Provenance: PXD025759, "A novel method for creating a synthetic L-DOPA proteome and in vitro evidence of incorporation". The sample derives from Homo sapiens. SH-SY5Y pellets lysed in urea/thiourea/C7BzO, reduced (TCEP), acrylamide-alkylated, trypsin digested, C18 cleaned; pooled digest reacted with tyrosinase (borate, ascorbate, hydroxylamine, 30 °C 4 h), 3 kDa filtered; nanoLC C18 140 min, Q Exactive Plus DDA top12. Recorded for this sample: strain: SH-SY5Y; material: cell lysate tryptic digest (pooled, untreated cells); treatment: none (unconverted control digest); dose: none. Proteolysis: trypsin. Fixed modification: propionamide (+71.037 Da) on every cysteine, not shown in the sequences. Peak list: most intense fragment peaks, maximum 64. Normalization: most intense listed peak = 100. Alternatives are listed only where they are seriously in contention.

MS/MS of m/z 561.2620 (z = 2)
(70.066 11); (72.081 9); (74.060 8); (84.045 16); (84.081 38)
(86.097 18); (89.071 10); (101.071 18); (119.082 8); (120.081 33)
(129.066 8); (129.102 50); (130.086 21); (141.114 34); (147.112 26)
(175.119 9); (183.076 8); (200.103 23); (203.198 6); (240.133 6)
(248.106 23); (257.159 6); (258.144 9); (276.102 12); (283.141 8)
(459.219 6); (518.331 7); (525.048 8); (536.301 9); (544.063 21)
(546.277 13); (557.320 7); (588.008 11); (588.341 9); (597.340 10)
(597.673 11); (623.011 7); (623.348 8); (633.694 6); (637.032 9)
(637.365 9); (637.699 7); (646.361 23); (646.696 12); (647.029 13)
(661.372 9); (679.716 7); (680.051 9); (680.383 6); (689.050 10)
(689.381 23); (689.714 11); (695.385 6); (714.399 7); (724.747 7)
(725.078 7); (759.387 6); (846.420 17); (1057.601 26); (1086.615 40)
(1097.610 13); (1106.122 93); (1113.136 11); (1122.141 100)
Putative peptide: TCSNVNWAR (prob. 90%)
Molecular formula: C46H72N16O15S | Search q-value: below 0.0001 | Protein match: Zinc finger Ran-binding domain-containing protein 2 (ZRANB2, O95218) | Location: 73-81 | Species: Homo sapiens | Measured neutral mass: 1120.509 Da | Order not fixed by the main ion series: T1-C2, N4-V5, N6-A8
Assignments: y1 +R = 175.12, y4 +NWA = 546.28, y6 +NV = 759.39, y7 +S = 846.42, b2 +TC = 276.10, a1 = 74.06, a2 = 248.11, Imm-V = 72.08